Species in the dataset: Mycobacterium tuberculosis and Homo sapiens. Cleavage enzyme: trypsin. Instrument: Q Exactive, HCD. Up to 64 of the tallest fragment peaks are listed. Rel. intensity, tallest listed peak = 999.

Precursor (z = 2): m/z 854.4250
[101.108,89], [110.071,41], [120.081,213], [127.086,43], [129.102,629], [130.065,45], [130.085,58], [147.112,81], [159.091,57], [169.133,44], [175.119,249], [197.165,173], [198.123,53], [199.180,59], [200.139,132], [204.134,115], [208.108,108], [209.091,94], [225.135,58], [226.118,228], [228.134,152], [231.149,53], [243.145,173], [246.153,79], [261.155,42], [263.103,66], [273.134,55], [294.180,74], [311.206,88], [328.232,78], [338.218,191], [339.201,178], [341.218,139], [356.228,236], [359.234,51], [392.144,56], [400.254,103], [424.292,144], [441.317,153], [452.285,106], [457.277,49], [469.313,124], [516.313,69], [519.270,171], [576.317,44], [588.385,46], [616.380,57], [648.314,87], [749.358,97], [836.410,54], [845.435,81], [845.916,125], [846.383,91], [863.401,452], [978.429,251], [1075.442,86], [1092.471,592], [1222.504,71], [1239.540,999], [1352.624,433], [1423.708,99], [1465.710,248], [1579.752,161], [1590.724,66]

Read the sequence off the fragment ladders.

The neutral mass calculated from the precursor m/z 854.4250 and charge 2+ is 1706.835 Da.

y ladder as read from the C-terminus, with water plus a proton (19.018) as the base:
y1 175.119: +156.101 = R
y2 246.153: +71.034 = A
y4 519.270: +273.117 = a gap, perhaps C(+57.02) + L/I, or S + W
y5 648.314: +129.044 = E
y6 749.358: +101.044 = T
y7 863.401: +114.043 = N
y8 978.429: +115.028 = D
y9 1092.471: +114.042 = N
y10 1239.540: +147.069 = F
y11 1352.624: +113.084 = L/I
y12 1465.710: +113.086 = L/I
y13 1579.752: +114.042 = N
Going from the last y ion to the whole peptide (MH+): 128.09 = K

Reading from the N-terminal end, the b series starts at a proton (1.007):
b2 243.145: +242.138 = a gap, perhaps E + L/I, or K + N
b3 356.228: +113.083 = L/I
b4 469.313: +113.085 = L/I
b5 616.380: +147.067 = F

Putting the steps together: KNLLFNDNTE[273.117]AR. This is not a full sequence. Any L could be I.

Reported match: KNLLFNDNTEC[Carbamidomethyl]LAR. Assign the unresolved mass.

273.117 = C[Carbamidomethyl]L (calculated 273.115)
The peptide's calculated mass is 1706.841 Da.

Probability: 99%
Annotated peaks: 1239.54 = y10 | 1092.47 = y9 | 863.40 = y7 | 1352.62 = y11 | 978.43 = y8 | 175.12 = y1 | 1465.71 = y12 | 356.23 = b3 | 226.12 = b2-NH3 | 120.08 = imm F | 338.22 = b3-H2O | 339.20 = b3-NH3 | 243.15 = b2 | 519.27 = y4 | 1579.75 = y13 | 441.32 = a4 | 228.13 = int. NL | 341.22 = int. NLL | 200.14 = int. NL-CO | 845.92 = precursor-NH3++ | 469.31 = b4 | 452.29 = b4-NH3 | 749.36 = y6 | 846.38 = y7-NH3 | 101.11 = a1 | 648.31 = y5 | 1075.44 = y9-NH3 | 246.15 = y2 | 328.23 = a3 | 1222.50 = y10-NH3 | 225.14 = b2-H2O | 616.38 = b5 | 588.39 = a5